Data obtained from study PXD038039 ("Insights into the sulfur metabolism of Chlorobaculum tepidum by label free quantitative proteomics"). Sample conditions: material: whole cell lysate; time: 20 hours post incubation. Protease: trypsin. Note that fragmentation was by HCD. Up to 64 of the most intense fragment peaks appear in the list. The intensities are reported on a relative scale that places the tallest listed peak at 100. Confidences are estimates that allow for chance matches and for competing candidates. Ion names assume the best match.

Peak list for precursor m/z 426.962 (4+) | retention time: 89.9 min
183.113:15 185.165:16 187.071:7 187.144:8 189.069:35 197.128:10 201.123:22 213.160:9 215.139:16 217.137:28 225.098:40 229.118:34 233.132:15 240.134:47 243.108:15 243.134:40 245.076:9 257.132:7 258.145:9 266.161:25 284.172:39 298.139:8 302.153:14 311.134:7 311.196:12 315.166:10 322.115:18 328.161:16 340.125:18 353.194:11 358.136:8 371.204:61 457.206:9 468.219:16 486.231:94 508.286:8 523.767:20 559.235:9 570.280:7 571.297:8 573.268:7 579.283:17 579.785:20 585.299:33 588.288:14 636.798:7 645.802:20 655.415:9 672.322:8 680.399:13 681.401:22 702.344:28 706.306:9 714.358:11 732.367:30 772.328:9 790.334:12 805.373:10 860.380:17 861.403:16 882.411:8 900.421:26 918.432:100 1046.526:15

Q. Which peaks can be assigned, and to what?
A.
284.172 → y2
371.204 → y3
486.231 → y4
585.299 → y5
732.367 → y6
861.403 → y7
918.432 → y8
1046.526 → y9
523.767 → y9^2
588.288 → y10^2
645.802 → y11^2
702.344 → y12^2
302.153 → b3
266.161 → y2-18
353.194 → y3-18
468.219 → y4-18
714.358 → y6-18
900.421 → y8-18
579.283 → y10-18^2
636.798 → y11-18^2
187.071 → internal-GE
189.069 → internal-GM
201.123 → internal-LD-28
225.098 → internal-SH
229.118 → internal-LD
240.134 → internal-EK-18
245.076 → internal-DE
258.145 → internal-EK
315.166 → internal-EKG
322.115 → internal-DSH-18
340.125 → internal-DSH
579.785 → y10-18^2+i

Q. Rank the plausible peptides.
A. IGMLDEKGEFVDSHK
How sure: very high, 99%